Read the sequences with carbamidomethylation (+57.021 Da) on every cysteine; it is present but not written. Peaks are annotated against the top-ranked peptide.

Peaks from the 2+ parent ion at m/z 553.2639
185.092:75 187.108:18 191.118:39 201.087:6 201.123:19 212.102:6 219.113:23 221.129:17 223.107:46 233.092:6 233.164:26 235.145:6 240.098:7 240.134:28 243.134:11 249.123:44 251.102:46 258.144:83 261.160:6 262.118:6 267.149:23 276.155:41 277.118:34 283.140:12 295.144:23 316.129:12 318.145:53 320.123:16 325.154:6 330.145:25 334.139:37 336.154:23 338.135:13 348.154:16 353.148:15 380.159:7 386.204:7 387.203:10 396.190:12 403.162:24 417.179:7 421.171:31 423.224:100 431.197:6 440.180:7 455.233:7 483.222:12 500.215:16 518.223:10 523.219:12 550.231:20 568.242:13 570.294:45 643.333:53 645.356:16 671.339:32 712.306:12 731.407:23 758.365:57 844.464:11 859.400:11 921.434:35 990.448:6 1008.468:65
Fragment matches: 185.092 b(2), 258.144 y(2)-H2O, 276.155 y(2), 318.145 STF-H2O internal, 320.123 SYS-H2O internal, 330.145 b(3)-H2O, 336.154 STF internal, 338.135 SYS internal, 348.154 b(3), 396.190 TFF internal, 417.179 b(4)-H2O, 423.224 y(3), 483.222 STFF internal, 518.223 b(5)-H2O, 570.294 y(4), 671.339 y(5), 758.365 y(6), 921.434 y(7), 990.448 y(8)-H2O, 1008.468 y(8)
Candidate: PSYSTFFEK
How sure: 0.99
PTMs: none
Theoretical neutral mass: 1104.5128 Da
Matched intensity: 47%
Bonds covered: 7 of 8
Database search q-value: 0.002
Source protein: Enkurin domain-containing protein (LMXM_20_0270, E9AUG8)
Position in protein: 55-63
Protein's organism: Leishmania mexicana
Neutral mass: 1104.513 Da
Order taken from the database: E8-K9

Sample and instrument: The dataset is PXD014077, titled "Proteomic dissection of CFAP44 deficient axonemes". The sample material stems from Leishmania mexicana MHOM/GT/2001/U1103. The study asks how loss of the axonemal protein CFAP44 changes the protein composition of the Leishmania mexicana flagellar axoneme. Flagellar skeletons were purified from CFAP44 knockout promastigotes and the parental Cas9 T7 line and compared by label-free quantitative proteomics. Experimental condition: strain: MHOM/GT/2001/U1103 Cas9 T7; material: flagellar skeletons (axonemes) of promastigotes; genotype: parental (Cas9 T7); extract: detergent- and salt-insoluble flagellar skeleton fraction. Digestion of the proteins employed trypsin. Run on Q Exactive, fragmented with HCD.